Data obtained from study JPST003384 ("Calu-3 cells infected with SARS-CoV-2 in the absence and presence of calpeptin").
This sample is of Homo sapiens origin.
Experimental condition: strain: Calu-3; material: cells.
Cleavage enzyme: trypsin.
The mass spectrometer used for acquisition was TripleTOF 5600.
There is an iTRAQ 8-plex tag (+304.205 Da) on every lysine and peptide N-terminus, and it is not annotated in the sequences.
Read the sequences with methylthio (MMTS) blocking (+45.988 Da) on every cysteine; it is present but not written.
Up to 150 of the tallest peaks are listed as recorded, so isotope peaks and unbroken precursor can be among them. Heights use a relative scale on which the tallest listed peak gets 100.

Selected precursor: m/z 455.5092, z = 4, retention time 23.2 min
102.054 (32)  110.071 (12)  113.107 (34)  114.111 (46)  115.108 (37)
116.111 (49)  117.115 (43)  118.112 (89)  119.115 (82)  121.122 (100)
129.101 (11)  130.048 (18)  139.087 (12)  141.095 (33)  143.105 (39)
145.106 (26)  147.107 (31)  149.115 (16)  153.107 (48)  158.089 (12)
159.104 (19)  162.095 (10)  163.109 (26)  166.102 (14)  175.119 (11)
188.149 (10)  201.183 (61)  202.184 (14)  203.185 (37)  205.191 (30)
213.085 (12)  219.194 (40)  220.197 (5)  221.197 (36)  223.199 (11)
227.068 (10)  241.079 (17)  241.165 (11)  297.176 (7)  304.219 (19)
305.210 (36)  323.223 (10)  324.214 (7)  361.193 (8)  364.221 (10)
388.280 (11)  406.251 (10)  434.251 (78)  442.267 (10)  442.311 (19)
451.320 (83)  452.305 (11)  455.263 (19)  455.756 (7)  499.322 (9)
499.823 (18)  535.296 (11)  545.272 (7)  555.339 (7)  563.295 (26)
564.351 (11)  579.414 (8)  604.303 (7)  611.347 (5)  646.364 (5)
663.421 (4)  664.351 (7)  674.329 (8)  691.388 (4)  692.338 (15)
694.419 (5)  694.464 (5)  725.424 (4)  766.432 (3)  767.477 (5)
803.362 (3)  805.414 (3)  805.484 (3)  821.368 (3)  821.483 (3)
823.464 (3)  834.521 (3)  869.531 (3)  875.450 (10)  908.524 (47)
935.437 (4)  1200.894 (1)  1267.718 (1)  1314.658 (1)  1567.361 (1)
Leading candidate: EEEEDKK
Estimated confidence: confident
Runners-up: none in contention
Molecular formula: C57[13C]21H131N18[15N]3O27
Calculated monoisotopic mass: 1818.0139 Da
Explained intensity: 48%
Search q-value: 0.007
Protein: Calreticulin (CALR, P27797)
Location: 369-375
Precursor neutral mass: 1818.008 Da
Marked peaks: 451.320 y1, 442.311 y2^2+, 499.823 y3^2+, 564.351 y4^2+, 434.251 b1, 563.295 b2, 692.338 b3, 821.368 b4, 555.339 y4-H2O^2+, 674.329 b3-H2O, 803.362 b4-H2O, 406.251 a1, 535.296 a2, 664.351 a3, 102.054 immonium E, 305.210 whole tag, 113.107 reporter ion, 114.111 reporter ion, 115.108 reporter ion, 116.111 reporter ion, 117.115 reporter ion, 118.112 reporter ion, 119.115 reporter ion, 121.122 reporter ion